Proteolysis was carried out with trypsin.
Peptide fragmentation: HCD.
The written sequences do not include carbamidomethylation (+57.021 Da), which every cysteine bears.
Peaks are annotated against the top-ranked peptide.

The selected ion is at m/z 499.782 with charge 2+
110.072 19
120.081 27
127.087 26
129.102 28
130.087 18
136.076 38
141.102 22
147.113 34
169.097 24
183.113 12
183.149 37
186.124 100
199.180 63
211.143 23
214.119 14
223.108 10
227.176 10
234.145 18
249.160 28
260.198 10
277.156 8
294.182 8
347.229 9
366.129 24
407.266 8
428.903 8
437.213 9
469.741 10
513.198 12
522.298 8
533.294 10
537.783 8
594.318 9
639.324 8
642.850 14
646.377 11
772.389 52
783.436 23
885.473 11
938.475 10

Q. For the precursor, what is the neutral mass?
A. Applying (m/z − 1.00728) × 2 yields 997.549 Da.

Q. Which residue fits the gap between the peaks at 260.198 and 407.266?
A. A residue mass of 147.068, that of phenylalanine (F), matches the observed gap of 147.068.

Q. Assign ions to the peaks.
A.
- y1 +K, 147.11
- y2 +I, 260.20
- y3 +F, 407.27
- y4 +D, 522.30
- y6 +SY, 772.39
- y7 +I, 885.47
- b2 +II, 227.18
- y1-H2O, 129.10
- y1-NH3, 130.09
- a2, 199.18
- internal-SYD, 366.13
- internal-SYDF, 513.20
- F immonium, 120.08
- Y immonium, 136.08

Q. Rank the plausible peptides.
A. IISYDFIK [99%]

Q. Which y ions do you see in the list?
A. y1, y2, y3, y4, y6 and y7.

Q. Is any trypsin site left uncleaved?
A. None.

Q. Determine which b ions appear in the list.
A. b2.

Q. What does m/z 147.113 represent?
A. Assignment for m/z 147.113: y1, i.e. the last residue (K), charge 1+.